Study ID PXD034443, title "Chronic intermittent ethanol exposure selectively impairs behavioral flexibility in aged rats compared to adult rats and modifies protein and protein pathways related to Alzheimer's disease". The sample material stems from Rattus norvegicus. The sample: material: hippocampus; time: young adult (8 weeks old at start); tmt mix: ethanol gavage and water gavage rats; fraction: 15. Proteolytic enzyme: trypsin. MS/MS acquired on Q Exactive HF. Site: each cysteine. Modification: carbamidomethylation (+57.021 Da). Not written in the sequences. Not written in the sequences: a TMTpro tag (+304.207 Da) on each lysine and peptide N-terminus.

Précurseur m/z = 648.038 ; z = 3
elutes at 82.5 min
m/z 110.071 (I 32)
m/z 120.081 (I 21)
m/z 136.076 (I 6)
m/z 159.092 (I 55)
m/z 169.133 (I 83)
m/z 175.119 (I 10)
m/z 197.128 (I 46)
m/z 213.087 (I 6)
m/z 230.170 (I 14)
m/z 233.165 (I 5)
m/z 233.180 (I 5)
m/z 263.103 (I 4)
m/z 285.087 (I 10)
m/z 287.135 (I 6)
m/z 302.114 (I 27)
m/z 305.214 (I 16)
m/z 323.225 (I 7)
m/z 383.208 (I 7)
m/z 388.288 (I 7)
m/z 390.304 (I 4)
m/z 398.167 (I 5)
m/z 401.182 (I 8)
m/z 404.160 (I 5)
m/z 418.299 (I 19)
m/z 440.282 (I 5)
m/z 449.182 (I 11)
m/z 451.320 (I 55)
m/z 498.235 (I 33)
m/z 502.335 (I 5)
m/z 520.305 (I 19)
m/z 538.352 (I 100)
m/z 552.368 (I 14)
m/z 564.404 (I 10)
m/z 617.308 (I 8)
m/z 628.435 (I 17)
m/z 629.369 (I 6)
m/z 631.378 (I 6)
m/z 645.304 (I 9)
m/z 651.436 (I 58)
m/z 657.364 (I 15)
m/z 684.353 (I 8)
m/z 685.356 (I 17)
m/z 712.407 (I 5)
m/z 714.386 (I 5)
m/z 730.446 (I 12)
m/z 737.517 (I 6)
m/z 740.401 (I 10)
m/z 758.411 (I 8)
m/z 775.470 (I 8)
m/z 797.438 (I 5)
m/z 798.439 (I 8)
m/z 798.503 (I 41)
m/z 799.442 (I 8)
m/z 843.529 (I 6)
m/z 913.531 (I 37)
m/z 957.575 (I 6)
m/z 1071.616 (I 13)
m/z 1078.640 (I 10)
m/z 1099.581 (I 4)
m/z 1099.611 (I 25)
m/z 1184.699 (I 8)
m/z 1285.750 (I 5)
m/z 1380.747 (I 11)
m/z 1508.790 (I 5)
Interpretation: TNHTLNNLVETLLR
Estimated confidence: secure
Other candidates: n/a
Mods: only the fixed ones; Molecular formula: C78[13C]7H145N23[15N]2O26; Calculated monoisotopic mass: 1941.0968 Da; Share of listed intensity explained: 17%; Bond coverage: 10 of 13; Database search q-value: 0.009; Source protein: E3 ubiquitin-protein ligase TRIM35 (Trim35, Q5RKG6); Measured neutral mass: 1941.092 Da; Residues whose order the peaks leave open: T1-N2, T11-L13
Peaks accounted for: 175.12: y(1) +R, 502.34: y(4) +TLL, 631.38: y(5) +E, 730.45: y(6) +V, 843.53: y(7) +L, 957.58: y(8) +N, 1071.62: y(9) +N, 1184.70: y(10) +L, 1285.75: y(11) +T, 520.31: b(2) +TN, 657.36: b(3) +H, 758.41: b(4) +T, 1099.58: b(7) +LNN, 740.40: b(4)-H2O, 629.37: a(3), 110.07: immonium H, 305.21: whole tag